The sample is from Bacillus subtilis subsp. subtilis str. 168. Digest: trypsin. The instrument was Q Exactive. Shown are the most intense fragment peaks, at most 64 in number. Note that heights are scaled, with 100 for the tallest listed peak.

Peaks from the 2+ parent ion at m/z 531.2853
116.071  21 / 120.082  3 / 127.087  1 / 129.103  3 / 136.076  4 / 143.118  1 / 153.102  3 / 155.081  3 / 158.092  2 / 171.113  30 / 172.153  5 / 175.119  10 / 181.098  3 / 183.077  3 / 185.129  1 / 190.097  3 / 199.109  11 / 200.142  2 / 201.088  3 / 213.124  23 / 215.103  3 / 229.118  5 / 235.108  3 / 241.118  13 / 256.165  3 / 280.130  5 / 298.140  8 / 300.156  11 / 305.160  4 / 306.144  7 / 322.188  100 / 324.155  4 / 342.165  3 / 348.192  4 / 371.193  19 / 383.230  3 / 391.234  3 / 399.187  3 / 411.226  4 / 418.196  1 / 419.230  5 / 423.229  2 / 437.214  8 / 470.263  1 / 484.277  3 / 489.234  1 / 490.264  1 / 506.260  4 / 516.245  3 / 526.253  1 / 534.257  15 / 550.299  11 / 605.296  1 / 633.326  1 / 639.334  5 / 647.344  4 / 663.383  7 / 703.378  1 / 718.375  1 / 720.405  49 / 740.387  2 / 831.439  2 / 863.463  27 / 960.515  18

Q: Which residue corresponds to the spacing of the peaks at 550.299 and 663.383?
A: The residue matching the gap of 113.084 is leucine or isoleucine (L/I), residue mass 113.084.

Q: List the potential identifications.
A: TPE[+14.0157]GLLDFR [0.90]

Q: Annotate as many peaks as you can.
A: [(322.19, "y2"), (720.41, "y6"), (171.11, "a2"), (863.46, "y7"), (213.12, "int(PE[+14.0157]-CO)"), (371.19, "a4"), (960.52, "y8"), (241.12, "int(PE[+14.0157])"), (199.11, "b2"), (550.30, "y4"), (175.12, "y1"), (298.14, "int(PE[+14.0157]G)"), (437.21, "y3"), (663.38, "y5"), (639.33, "int(PE[+14.0157]GLLD)"), (229.12, "int(LD)"), (280.13, "int(PE[+14.0157]G-H2O)"), (411.23, "int(PE[+14.0157]GL)"), (324.16, "b3-H2O"), (305.16, "y2-NH3"), (342.17, "b3"), (183.08, "int(E[+14.0157]G-H2O)"), (120.08, "imm. F"), (201.09, "int(E[+14.0157]G)"), (181.10, "b2-H2O"), (399.19, "b4"), (158.09, "y1-NH3"), (740.39, "b7"), (423.23, "y7-H2O²⁺"), (703.38, "y6-NH3")]

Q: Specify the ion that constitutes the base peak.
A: Peak at m/z 322.188, assigned y2: the last 2 residues (FR), charge 1+.

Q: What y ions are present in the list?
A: y1, y2, y3, y4, y5, y6, y7 and y8.